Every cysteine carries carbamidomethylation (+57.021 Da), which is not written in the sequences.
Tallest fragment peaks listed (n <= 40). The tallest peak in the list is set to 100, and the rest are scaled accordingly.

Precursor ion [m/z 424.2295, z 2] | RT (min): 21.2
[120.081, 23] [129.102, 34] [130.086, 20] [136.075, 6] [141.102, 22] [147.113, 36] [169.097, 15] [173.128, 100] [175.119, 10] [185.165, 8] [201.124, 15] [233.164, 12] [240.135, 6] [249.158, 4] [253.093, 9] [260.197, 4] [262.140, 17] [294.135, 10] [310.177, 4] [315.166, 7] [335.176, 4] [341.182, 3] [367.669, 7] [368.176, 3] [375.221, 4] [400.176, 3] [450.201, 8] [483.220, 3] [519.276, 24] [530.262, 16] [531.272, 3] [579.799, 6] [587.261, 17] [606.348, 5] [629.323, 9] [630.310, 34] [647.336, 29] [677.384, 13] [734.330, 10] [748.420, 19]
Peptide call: SLQGSIDK (99%)
Mods: none | Formula: C35H62N10O14 | Explained intensity: 57% | Observed mass: 846.444 Da | Termini: one end was not made by the enzyme
Explained peaks:
ion	m/z
y1	147.11
y2	262.14
y3	375.22
y5	519.28
y6	647.34
b2	201.12
y1-H2O	129.10
y1-NH3	130.09
y6-H2O	629.32
y6-NH3	630.31
y6-H2O 2+	315.17
a2	173.13

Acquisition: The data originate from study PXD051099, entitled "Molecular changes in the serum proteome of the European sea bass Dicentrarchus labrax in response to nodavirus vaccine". The sample was prepared from Dicentrarchus labrax. The sample: material: blood serum. The digesting enzyme was trypsin. Data acquired on Orbitrap Exploris 480.